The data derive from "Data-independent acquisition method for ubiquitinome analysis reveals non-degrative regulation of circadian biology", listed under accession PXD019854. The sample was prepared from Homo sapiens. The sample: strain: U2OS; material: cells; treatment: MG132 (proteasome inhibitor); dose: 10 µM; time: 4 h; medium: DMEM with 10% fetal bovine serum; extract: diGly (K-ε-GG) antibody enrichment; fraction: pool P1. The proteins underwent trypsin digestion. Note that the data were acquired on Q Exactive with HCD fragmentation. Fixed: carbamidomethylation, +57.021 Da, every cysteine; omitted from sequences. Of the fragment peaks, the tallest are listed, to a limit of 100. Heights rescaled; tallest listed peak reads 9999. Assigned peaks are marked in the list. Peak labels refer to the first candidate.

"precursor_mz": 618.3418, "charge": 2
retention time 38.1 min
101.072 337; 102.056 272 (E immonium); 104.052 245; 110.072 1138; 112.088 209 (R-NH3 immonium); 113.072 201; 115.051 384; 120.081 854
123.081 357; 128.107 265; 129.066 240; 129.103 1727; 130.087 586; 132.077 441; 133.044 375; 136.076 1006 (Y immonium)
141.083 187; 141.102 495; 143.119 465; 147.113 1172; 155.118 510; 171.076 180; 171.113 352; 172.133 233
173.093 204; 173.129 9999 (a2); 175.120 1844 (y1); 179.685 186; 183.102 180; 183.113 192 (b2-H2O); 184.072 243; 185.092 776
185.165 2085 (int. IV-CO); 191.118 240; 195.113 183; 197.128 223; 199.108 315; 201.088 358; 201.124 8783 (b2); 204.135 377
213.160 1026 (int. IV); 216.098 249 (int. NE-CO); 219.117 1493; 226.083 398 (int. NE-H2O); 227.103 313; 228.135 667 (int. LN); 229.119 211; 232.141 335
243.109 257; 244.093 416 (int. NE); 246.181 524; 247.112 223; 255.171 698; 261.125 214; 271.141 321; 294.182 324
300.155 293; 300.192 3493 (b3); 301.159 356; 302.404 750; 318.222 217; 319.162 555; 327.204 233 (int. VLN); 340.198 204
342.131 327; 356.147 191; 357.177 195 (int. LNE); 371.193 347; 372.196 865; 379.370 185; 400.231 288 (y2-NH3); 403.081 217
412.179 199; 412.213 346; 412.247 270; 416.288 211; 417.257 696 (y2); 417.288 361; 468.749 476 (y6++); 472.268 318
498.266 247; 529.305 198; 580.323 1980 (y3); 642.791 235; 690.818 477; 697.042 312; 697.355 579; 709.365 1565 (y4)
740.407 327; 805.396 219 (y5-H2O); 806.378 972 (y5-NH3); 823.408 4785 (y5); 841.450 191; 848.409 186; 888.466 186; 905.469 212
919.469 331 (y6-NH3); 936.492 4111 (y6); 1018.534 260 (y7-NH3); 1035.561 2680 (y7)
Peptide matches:
  SIVLNEYK[GG]R, 99%
Mods: a diglycine remnant of ubiquitin on K8
Protein match: Polyribonucleotide nucleotidyltransferase 1, mitochondrial (PNPT1, Q8TCS8)
Precursor neutral mass: 1234.669 Da
Stretches of unproven order: S1-I2